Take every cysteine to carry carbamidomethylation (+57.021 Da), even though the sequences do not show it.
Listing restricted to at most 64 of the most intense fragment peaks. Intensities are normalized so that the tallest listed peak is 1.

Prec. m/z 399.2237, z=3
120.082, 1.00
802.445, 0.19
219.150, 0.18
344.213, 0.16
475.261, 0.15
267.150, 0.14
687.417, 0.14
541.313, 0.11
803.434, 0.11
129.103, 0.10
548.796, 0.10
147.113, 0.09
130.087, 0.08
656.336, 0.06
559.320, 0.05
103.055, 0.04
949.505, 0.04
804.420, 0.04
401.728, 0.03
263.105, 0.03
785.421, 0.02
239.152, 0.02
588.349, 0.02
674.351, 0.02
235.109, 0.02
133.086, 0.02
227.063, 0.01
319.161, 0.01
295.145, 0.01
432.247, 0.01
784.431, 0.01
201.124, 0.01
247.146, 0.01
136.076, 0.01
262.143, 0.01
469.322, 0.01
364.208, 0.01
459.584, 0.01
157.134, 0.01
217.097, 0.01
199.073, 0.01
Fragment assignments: y(1) (147.113), y(2) (262.143), y(3) (319.161), y(4) (432.247), y(5) (588.349), y(6) (687.417), y(6)(2+) (344.213), y(7) (802.445), y(7)(2+) (401.728), y(8)(2+) (475.261), y(9)(2+) (548.796), b(2) (247.146), y(1)-H2O (129.103), y(1)-NH3 (130.087), y(7)-H2O (784.431), y(7)-NH3 (785.421), a(2) (219.150), internal-FD-CO (235.109), internal-FD (263.105), internal-FF-CO (267.150), internal-FF (295.145), imm. F (120.082)
Candidate: VFFDVRIGDK (99%)
PTMs: none
Elemental formula: C56H86N14O15
Monoisotopic mass: 1194.6397 Da
Matched intensity: 81%
Protein match: Peptidyl-prolyl cis-trans isomerase C (PPIC, P45877)
Taxon: Homo sapiens
Residues the ladder does not order: none

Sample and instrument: Organism of origin: Homo sapiens. Protease used: trypsin. The spectra were recorded with HCD fragmentation.